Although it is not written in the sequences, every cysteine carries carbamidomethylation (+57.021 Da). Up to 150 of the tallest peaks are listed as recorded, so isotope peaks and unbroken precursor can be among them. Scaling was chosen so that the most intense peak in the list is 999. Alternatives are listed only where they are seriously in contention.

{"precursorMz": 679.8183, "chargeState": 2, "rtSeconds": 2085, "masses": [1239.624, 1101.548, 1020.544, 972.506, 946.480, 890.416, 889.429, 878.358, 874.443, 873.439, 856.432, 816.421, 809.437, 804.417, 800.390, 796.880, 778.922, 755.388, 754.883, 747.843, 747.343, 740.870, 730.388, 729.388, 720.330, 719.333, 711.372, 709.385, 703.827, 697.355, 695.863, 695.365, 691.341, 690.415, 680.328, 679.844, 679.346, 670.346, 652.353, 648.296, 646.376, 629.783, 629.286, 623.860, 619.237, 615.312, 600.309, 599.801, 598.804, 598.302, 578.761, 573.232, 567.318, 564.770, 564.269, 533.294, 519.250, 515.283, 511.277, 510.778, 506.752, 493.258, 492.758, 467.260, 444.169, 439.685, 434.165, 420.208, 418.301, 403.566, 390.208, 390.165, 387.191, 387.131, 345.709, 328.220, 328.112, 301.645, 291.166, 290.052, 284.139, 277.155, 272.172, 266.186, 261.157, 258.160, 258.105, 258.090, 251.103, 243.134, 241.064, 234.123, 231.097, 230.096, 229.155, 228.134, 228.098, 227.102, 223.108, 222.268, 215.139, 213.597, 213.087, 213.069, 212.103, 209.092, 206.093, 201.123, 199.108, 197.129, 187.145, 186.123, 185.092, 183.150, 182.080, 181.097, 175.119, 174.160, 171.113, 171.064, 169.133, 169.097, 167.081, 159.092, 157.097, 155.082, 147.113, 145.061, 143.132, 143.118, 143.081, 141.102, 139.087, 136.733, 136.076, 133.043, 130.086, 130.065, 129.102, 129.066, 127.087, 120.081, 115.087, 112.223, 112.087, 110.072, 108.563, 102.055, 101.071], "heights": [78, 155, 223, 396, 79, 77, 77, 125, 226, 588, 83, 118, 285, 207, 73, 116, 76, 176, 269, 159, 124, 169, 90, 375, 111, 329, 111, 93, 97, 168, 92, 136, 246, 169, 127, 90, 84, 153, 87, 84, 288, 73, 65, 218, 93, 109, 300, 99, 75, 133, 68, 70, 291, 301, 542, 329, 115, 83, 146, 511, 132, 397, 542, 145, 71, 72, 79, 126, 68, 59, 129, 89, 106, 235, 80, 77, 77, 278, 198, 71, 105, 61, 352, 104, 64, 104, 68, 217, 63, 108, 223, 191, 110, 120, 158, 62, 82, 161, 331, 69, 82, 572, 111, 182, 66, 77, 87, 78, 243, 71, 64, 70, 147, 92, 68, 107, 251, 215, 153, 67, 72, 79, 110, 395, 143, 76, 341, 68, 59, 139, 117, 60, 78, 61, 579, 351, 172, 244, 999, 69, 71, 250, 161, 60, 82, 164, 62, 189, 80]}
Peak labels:
| m/z | ion |
|---|---|
| 102.055 | imm. E |
| 129.102 | y(1)-H2O |
| 130.086 | y(1)-NH3 |
| 133.043 | a(1) |
| 136.076 | imm. Y |
| 147.113 | y(1) |
| 230.096 | a(2) |
| 258.090 | b(2) |
| 291.166 | y(3) |
| 387.131 | b(3) |
| 420.208 | y(4) |
| 515.283 | y(5)-H2O |
| 533.294 | y(5) |
| 599.801 | y(10)++ |
| 646.376 | y(6) |
| 809.437 | y(7) |
| 972.506 | y(8) |
| 1101.548 | y(9) |
First choice: CPEYYILEGSK (0.99)
PTMs: only the fixed ones; Formula: C61H91N13O20S; Cleavages seen: 9 of 10; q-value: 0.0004

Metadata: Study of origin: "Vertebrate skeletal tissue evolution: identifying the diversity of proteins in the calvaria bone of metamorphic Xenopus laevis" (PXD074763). The sample comes from Xenopus laevis. The proteins underwent trypsin digestion. Acquired on Q Exactive HF-X with HCD.